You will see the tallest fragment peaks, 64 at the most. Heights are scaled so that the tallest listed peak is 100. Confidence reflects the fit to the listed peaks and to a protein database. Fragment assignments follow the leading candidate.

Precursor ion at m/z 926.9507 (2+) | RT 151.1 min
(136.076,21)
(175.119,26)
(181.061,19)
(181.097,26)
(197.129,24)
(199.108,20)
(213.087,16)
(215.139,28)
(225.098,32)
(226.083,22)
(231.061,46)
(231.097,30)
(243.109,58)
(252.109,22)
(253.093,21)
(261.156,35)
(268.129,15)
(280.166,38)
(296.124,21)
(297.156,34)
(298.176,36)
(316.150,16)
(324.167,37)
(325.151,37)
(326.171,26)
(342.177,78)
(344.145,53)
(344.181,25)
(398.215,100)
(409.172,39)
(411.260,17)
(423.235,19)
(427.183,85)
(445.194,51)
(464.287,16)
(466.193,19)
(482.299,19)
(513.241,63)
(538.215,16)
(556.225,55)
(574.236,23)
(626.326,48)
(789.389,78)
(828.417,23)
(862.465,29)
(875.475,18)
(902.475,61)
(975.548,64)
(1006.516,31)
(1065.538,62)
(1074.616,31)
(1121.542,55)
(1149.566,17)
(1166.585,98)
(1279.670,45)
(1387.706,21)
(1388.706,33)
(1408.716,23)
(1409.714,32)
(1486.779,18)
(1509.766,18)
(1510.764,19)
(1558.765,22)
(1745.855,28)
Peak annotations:
mz,ion
261.16,y2
398.22,y3
513.24,y4
626.33,y5
789.39,y6
902.48,y7
1065.54,y8
1166.59,y9
1279.67,y10
1408.72,y11
1509.77,y12
231.06,b2
344.15,b3
445.19,b4
574.24,b5
1149.57,y9-NH3
427.18,b4-H2O
556.23,b5-H2O
316.15,a3
197.13,LT-H2O internal
213.09,TE-H2O internal
215.14,LT internal
225.10,DH-CO internal
231.10,TE internal
252.11,HN internal
253.09,DH internal
326.17,LTE-H2O internal
344.18,LTE internal
136.08,Y immonium
1409.71,y11 iso1
1510.76,y12 iso1
Putative peptide: DDLTELTYLYLDHNK (confidence 0.99)
Modified residues: none; Elemental formula: C83H125N19O29; Calculated monoisotopic mass: 1851.8891 Da; Backbone bonds with an ion: 12 of 14; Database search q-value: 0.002; Organism: Homo sapiens; Specificity: one end was not made by the enzyme; Order not fixed by the main ion series: N14-K15

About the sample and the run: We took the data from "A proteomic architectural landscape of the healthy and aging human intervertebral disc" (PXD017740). Species of origin: Homo sapiens. Experimental condition: material: intervertebral disc; extract: 4M guanidine hydrochloride extract, tryptic peptides; fraction: high pH reversed-phase fraction 2. The protein sample was treated with trypsin for digestion. Instrument: Orbitrap Fusion Lumos (fragmentation by HCD).